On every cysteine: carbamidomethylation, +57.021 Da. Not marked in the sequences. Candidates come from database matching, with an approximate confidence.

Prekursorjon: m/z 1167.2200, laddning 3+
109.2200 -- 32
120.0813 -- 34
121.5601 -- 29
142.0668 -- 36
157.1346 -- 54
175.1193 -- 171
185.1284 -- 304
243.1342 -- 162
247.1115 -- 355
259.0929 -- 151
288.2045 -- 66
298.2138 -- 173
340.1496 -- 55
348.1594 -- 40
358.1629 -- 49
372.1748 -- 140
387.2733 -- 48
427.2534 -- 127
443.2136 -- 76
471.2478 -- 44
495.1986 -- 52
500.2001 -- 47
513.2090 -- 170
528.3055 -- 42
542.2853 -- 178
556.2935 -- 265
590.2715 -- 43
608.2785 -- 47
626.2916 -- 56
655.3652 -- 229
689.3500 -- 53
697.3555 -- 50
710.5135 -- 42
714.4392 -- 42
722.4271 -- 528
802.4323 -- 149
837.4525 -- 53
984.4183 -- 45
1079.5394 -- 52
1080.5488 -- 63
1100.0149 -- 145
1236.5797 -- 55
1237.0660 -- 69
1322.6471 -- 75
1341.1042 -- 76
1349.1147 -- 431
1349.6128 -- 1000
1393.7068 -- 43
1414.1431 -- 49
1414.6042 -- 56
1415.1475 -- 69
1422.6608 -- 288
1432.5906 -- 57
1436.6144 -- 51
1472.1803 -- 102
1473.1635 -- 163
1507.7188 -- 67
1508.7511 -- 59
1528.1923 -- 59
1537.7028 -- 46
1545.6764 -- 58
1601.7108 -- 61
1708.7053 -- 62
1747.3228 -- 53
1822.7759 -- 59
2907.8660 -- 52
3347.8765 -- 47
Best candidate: ALIEEVFPETGDVMCNSVNAGWNQDPTHVIR as its M+1 isotope, 85%
Modifications: only the fixed ones
Molecular formula: C151H232N42O50S2
Explained intensity: 67%
Cleavages seen: 15 of 30
Source protein: BTB/POZ domain-containing protein KCTD15 (KCTD15, Q96SI1)
Position in protein: 188-218
Species: Homo sapiens
Neutral mass: 3498.638 Da (M+1 peak)
Order taken from the database: A1-L2, P8-V18, G21-W22, N23-Q24, P26-H28
Annotation: 175.1193 is y1, 288.2045 is y2, 387.2733 is y3, 722.4271 is y6, 837.4525 is y7, 1079.5394 is y9, 1322.6471 is y11, 1393.7068 is y12, 697.3555 is y12²⁺, 1507.7188 is y13, 1349.1147 is y24²⁺, 1422.6608 is y25²⁺, 1472.1803 is y26²⁺, 185.1284 is b2, 298.2138 is b3, 427.2534 is b4, 556.2935 is b5, 655.3652 is b6, 802.4323 is b7, 1414.1431 is y25-NH3²⁺, 1528.1923 is y27-NH3²⁺, 157.1346 is a2, 528.3055 is a5, 243.1342 is int(IE), 259.0929 is int(EE), 340.1496 is int(EEV-H2O), 358.1629 is int(EEV), 372.1748 is int(IEE), 471.2478 is int(IEEV), 500.2001 is int(PETGD), 120.0813 is F immonium, 1080.5488 is y9+i, 1349.6128 is y24²⁺+i

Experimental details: The sample material stems from Homo sapiens. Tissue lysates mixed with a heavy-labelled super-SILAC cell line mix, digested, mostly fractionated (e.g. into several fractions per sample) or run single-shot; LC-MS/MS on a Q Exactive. Sample details: material: cell line. Protease used: trypsin. Peptide fragmentation: HCD.